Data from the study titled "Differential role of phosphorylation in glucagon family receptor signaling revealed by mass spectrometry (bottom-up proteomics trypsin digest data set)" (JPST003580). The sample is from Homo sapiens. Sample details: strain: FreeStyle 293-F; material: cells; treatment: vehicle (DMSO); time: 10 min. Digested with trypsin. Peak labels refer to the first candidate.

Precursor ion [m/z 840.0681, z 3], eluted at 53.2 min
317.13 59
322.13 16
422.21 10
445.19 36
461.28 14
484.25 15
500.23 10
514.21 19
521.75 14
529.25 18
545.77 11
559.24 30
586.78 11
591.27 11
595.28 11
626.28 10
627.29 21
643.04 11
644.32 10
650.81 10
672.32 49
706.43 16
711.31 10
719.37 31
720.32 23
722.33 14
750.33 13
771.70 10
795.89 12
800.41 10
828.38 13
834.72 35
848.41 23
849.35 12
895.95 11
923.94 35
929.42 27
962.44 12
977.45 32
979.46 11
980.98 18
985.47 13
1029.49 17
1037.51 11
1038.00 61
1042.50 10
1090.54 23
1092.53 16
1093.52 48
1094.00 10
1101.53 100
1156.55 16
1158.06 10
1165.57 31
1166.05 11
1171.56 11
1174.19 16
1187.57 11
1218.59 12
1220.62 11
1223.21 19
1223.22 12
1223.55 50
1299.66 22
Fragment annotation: 591.27: y5, 720.32: y6 +E, 849.35: y7 +E, 962.44: y8 +L, 1101.53: y18^2, 800.41: b6, 529.25: b8^2 +QE, 1299.66: b10 +LE, 1093.52: b17^2, 722.33: y12-H2O^2, 1092.53: y18-H2O^2, 484.25: internal QQNI, 500.23: internal QELE
Match: [Carbamidomethyl]-KMQQNIQELEEQLEEEESAR 35%